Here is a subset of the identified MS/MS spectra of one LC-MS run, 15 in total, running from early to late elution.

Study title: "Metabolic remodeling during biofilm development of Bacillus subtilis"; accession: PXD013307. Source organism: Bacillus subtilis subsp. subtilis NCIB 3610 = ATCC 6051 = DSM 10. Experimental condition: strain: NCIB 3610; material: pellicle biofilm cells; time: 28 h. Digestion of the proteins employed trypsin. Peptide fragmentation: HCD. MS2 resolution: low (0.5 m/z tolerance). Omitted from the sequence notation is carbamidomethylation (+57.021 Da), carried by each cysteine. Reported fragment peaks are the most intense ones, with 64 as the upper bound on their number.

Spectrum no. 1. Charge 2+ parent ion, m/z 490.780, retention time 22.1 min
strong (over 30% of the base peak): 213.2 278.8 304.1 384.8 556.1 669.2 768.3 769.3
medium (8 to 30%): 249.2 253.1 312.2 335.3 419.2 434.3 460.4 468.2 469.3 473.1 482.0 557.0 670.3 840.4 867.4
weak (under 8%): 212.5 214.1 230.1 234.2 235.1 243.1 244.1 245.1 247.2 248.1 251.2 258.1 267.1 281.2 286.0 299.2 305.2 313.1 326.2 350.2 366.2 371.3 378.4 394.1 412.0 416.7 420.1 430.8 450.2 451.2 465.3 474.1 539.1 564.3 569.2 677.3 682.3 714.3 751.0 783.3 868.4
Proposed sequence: IVVIHDER
Confidence in the match: very strong, 99%
Calculated monoisotopic mass: 979.5451 Da
Taxon: Bacillus subtilis
Fragment ions: 213.2 b2, 278.8 y4^2+, 286.0 y2-18, 304.1 y2, 312.2 b3, 335.3 y5^2+, 384.8 y6^2+, 419.2 y3, 420.1 y3 isotope, 434.3 y7^2+, 482.0 p-18^2+, 539.1 y4-17, 556.1 y4, 557.0 y4 isotope, 669.2 y5, 670.3 y5 isotope, 677.3 b6, 768.3 y6, 769.3 y6 isotope, 867.4 y7, 868.4 y7 isotope

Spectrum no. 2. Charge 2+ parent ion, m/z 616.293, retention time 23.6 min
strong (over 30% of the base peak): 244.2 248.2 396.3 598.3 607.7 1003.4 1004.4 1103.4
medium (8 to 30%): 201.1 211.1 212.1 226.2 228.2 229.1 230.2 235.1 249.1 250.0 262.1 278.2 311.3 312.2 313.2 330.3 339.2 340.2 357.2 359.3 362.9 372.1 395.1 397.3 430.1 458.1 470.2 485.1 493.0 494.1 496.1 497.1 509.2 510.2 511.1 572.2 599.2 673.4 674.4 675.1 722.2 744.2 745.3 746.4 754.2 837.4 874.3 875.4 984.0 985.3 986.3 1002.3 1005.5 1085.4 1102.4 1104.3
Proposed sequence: YAHLEQMDPK
Confidence in the match: strong, 90%
Calculated monoisotopic mass: 1230.5703 Da
Taxon: Bacillus subtilis
Fragment ions: 226.2 y2-18, 235.1 b2, 244.2 y2, 359.3 y3, 372.1 b3, 485.1 b4, 607.7 p-18^2+, 1085.4 b9

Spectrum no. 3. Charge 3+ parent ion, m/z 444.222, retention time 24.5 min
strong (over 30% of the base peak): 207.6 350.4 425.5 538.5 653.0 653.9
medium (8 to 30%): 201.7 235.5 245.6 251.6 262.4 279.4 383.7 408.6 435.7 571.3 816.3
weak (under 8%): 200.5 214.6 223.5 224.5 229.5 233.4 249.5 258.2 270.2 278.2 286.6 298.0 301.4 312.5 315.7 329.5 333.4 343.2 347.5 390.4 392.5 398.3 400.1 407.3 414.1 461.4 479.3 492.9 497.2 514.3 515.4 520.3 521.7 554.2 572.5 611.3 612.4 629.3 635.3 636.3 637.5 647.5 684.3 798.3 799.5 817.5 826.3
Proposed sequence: SGTTSVNIGMAHR
Confidence in the match: strong, 90%
Calculated monoisotopic mass: 1329.6459 Da
Taxon: Bacillus subtilis
Fragment ions: 514.3 y4, 571.3 y5, 629.3 b7-18, 647.5 b7, 684.3 y6, 798.3 y7

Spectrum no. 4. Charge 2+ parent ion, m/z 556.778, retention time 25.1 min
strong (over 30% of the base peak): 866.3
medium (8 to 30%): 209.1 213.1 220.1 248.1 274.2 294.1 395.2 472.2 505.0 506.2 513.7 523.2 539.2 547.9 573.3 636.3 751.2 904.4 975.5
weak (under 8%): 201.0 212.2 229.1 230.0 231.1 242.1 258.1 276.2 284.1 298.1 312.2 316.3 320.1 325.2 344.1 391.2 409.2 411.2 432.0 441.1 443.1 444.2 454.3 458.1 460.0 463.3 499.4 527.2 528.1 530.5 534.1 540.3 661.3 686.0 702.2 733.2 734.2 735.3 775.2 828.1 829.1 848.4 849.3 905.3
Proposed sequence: HAEAFPADVR
Confidence in the match: very strong, 99%
Calculated monoisotopic mass: 1111.5411 Da
Taxon: Bacillus subtilis
Fragment ions: 209.1 b2, 274.2 y2, 320.1 b3-18, 391.2 b4-18, 409.2 b4, 539.2 y5-18 or b5-17, 547.9 p-18^2+, 904.4 y8, 905.3 y8 isotope, 975.5 y9

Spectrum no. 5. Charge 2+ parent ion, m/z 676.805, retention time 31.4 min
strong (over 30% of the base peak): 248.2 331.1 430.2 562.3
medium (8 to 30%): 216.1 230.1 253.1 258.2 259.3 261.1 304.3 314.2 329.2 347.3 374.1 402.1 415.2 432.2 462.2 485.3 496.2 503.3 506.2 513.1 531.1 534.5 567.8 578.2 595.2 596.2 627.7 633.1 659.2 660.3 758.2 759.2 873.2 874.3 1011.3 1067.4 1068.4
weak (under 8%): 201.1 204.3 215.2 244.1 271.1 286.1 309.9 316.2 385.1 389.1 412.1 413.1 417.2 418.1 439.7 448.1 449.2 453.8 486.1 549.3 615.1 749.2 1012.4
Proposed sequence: VWGHDYFGTDR
Confidence in the match: very strong, 99%
Calculated monoisotopic mass: 1351.5945 Da
Taxon: Bacillus subtilis
Fragment ions: 258.2 a2, 286.1 b2, 374.1 y3-17, 430.2 y4-18, 448.1 y4, 462.2 b4-18, 534.5 y9^2+, 595.2 y5 or b5, 758.2 y6 or b6, 873.2 y7, 1067.4 y9

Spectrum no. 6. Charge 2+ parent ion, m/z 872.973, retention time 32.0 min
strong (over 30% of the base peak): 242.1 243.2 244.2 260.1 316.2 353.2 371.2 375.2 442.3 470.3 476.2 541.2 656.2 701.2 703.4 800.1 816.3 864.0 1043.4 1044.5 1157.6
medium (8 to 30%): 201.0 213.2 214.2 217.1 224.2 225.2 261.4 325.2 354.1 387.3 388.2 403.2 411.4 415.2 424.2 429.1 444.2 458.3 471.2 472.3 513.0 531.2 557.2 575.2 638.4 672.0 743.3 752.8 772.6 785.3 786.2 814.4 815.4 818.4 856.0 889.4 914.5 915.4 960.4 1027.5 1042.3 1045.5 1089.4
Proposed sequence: KLEVADEAADKVTDLK
Confidence in the match: very strong, 99%
Calculated monoisotopic mass: 1743.9254 Da
Taxon: Bacillus subtilis
Fragment ions: 214.2 a2, 224.2 b2-18, 242.1 b2, 260.1 y2, 353.2 b3-18, 371.2 b3, 375.2 y3, 442.3 a4, 470.3 b4, 476.2 y4, 541.2 b5, 575.2 y5, 638.4 b6-18 or y12^2+, 656.2 b6, 703.4 y6, 743.3 b14^2+ or y14-18^2+, 785.3 b7, 818.4 y7, 864.0 p-18^2+, 889.4 y8, 960.4 y9, 1042.3 b10, 1089.4 y10

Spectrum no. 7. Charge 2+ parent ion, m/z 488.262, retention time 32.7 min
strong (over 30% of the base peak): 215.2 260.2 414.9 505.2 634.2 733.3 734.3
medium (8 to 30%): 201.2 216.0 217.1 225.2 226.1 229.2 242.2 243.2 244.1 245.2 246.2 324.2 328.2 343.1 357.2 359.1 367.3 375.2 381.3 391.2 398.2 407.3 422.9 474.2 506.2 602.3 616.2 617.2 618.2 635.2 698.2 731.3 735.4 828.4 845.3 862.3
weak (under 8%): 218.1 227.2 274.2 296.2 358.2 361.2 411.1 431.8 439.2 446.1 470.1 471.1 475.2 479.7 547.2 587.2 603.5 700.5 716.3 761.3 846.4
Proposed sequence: EIVENMIK
Confidence in the match: very strong, 99%
Calculated monoisotopic mass: 974.5107 Da
Taxon: Bacillus subtilis
Fragment ions: 215.2 a2, 242.2 y2-18, 243.2 b2 or y2-17, 260.2 y2, 324.2 b3-18, 367.3 y6^2+, 391.2 y3, 471.1 b4, 505.2 y4, 506.2 y4 isotope, 634.2 y5, 635.2 y5 isotope, 698.2 b6-18, 733.3 y6, 734.3 y6 isotope, 828.4 y7-18

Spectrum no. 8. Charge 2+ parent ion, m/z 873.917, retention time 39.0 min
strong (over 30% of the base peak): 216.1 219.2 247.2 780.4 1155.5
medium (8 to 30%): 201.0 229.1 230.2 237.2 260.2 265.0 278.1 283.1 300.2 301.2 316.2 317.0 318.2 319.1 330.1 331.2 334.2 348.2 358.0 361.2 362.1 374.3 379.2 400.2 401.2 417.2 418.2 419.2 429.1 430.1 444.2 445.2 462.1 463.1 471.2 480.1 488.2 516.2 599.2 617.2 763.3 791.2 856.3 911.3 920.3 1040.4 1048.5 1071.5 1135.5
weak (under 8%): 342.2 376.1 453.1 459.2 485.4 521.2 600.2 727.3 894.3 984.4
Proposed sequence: VFYSDSGAEAM[Oxidation]EIALK
Confidence in the match: strong, 95%
Calculated monoisotopic mass: 1745.8182 Da
Taxon: Bacillus subtilis
Fragment ions: 219.2 a2, 229.1 b2-18, 247.2 b2, 260.2 y2, 331.2 y3, 444.2 y4, 1048.5 y10, 1135.5 y11

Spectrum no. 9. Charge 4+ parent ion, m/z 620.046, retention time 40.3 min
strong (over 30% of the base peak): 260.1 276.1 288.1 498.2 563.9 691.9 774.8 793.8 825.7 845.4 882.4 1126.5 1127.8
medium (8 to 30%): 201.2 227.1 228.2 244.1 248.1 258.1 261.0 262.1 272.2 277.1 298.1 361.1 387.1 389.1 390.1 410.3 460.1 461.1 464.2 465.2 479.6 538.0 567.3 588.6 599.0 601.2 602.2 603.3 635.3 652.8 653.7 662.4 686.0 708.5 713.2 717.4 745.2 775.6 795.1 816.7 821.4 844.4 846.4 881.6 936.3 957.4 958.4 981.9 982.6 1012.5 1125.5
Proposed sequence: TWVQSILTDESSGHDWHHVSR
Confidence in the match: very strong, 99%
Calculated monoisotopic mass: 2476.1520 Da
Taxon: Bacillus subtilis
Fragment ions: 244.1 y2-18, 260.1 a2, 262.1 y2, 288.1 b2, 361.1 y3, 387.1 b3, 498.2 y4, 588.6 y15^3+, 602.2 b5, 635.3 y5, 652.8 y11^2+, 717.4 y12^2+, 774.8 y13^2+, 821.4 y6, 825.7 y14^2+, 936.3 y7

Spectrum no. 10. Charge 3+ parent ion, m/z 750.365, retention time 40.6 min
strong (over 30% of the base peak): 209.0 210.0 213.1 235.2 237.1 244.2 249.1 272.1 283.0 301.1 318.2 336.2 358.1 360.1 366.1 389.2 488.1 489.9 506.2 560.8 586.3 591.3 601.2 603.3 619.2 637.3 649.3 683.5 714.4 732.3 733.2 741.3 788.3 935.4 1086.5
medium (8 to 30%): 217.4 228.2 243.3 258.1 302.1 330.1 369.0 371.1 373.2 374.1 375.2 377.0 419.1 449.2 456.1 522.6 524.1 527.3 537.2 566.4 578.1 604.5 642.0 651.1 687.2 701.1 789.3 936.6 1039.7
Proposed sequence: EM[Oxidation]GYHIETSDDQLLIVGGQK
Confidence in the match: strong, 90%
Calculated monoisotopic mass: 2248.0682 Da
Taxon: Bacillus subtilis
Fragment ions: 249.1 a2 or b4^2+, 258.1 y2-17, 371.1 y4-18, 374.1 b6^2+, 389.2 y4, 488.1 y5, 601.2 y6, 637.3 y12^2+, 687.2 y13^2+, 714.4 y7

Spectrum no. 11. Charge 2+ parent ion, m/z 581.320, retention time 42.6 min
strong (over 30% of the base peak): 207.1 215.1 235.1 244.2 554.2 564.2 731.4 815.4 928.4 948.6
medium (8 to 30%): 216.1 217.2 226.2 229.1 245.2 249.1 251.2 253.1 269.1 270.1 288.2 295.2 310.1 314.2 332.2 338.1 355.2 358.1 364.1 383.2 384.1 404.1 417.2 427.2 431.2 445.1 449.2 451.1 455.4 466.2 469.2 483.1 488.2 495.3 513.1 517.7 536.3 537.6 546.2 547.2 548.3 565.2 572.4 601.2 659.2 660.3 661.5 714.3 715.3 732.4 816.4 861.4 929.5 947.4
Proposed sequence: TLSEAIQLMR
Confidence in the match: strong, 90%
Calculated monoisotopic mass: 1160.6223 Da
Taxon: Bacillus subtilis
Fragment ions: 215.1 b2, 288.2 y2-18, 431.2 b4, 547.2 y4, 572.4 p-18^2+, 660.3 y5, 731.4 y6, 732.4 y6 isotope, 947.4 y8

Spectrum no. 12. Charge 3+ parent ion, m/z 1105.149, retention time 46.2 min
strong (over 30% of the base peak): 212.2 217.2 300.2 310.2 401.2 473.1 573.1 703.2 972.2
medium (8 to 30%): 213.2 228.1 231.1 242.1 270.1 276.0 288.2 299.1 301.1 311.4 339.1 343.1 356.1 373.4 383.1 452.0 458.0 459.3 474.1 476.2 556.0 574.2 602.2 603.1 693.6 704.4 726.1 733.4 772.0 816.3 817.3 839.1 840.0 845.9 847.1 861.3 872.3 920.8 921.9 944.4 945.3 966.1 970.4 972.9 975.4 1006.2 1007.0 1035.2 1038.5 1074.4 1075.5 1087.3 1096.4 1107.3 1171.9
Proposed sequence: LADTPNMDDCIEVYGKEECEQITEYYK
Confidence in the match: strong, 90%
Calculated monoisotopic mass: 3312.4149 Da
Taxon: Bacillus subtilis
Fragment ions: 300.2 b3, 310.2 y2, 383.1 b4-18, 401.2 b4, 473.1 y3, 474.1 y3 isotope, 602.2 y4, 703.2 y5, 704.4 y5 isotope, 816.3 y6, 817.3 y6 isotope, 839.1 y13^2+ or b15-18^2+, 920.8 y14^2+, 944.4 y7, 970.4 y15^2+, 972.2 y23^3+

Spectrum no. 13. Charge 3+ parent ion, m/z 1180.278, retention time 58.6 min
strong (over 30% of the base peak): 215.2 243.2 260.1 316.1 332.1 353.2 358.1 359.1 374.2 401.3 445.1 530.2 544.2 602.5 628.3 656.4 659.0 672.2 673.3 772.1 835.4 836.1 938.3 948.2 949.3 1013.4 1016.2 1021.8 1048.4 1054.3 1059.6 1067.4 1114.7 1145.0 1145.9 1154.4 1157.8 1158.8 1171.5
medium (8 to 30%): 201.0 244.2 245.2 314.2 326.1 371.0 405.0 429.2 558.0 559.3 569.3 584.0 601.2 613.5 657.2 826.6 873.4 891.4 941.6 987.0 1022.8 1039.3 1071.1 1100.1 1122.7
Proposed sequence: VVTDDIGASYYRPEM[Oxidation]PNAKPEFIDALATVVLK
Confidence in the match: strong, 90%
Calculated monoisotopic mass: 3537.8065 Da
Taxon: Bacillus subtilis
Fragment ions: 260.1 y2, 359.1 y3, 530.2 b5, 559.3 y5, 613.5 y6-17, 987.0 y18^2+, 1100.1 y20^2+

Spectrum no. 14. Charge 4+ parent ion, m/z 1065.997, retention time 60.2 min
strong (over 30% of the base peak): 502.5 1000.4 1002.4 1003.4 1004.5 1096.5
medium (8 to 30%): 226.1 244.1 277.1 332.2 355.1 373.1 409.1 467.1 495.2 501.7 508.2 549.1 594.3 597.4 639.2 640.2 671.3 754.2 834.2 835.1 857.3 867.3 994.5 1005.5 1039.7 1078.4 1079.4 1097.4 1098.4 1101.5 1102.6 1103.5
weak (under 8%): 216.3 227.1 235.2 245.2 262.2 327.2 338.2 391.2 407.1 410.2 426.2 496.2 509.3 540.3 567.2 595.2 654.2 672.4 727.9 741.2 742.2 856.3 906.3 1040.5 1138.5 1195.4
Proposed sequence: ETAAEHDITQPIFVDSDHALTDAFENEYVPAYYVFDK
Confidence in the match: strong, 90%
Calculated monoisotopic mass: 4259.9488 Da
Taxon: Bacillus subtilis
Fragment ions: 244.1 y2-18, 262.2 y2, 355.1 b4-18, 373.1 b4, 391.2 y3-18, 409.1 y3, 501.7 y8^2+, 508.2 y4, 509.3 y4 isotope, 597.4 b11^2+, 639.2 b6, 671.3 y5, 672.4 y5 isotope, 754.2 b7, 834.2 y6 or b15^2+, 867.3 b8, 1002.4 y8, 1039.7 b19^2+, 1078.4 b10-18, 1079.4 b10-17, 1101.5 y9

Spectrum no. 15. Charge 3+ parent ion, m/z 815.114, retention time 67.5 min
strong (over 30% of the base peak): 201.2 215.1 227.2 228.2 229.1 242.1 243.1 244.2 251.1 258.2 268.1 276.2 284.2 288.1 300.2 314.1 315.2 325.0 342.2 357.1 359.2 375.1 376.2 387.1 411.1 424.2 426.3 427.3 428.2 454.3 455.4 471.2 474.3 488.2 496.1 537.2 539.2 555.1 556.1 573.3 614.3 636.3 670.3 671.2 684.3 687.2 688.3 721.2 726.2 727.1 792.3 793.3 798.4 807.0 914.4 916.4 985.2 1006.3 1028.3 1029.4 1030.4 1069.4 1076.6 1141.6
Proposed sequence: AEGEILYEGLNILGGNINVVSLR
Confidence in the match: very strong, 99%
Calculated monoisotopic mass: 2442.3118 Da
Taxon: Bacillus subtilis
Fragment ions: 258.2 b3, 288.1 y2, 375.1 y3, 387.1 b4, 474.3 y4, 573.3 y5, 687.2 y6, 914.4 y8, 916.4 y17^2+, 1028.3 y10, 1029.4 y19^2+, 1141.6 y11